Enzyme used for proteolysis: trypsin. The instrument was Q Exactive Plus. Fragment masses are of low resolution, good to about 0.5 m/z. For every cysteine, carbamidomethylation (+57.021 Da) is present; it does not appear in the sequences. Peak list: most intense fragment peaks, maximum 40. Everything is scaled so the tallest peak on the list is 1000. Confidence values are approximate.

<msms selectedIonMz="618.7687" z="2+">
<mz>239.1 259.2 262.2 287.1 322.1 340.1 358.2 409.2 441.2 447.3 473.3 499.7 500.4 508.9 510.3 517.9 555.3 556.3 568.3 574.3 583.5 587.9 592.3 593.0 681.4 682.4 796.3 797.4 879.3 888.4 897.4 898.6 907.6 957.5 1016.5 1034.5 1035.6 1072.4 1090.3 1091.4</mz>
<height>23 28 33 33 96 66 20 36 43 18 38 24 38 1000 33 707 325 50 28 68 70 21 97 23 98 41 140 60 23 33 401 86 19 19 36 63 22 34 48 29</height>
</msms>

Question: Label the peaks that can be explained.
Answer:
- y2 +DK, 262.2
- y3 +F, 409.2
- y4 +T, 510.3
- y6 +GN, 681.4
- y7 +D, 796.3
- y8 +T, 897.4
- y9 +H, 1034.5
- y9²⁺, 517.9
- y10²⁺ +M, 583.5
- b3 +AMH, 340.1
- b4 +T, 441.2
- b5 +D, 556.3
- b10, 1090.3
- y8-H2O, 879.3
- y9-H2O, 1016.5
- y9-H2O²⁺, 508.9
- b3-H2O, 322.1
- b9-H2O, 957.5
- b10-H2O, 1072.4
- y6 M+1, 682.4
- y7 M+1, 797.4
- y8 M+1, 898.6
- y9 M+1, 1035.6
- b10 M+1, 1091.4

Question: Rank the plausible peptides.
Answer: AMHTDGNTFDK [99%]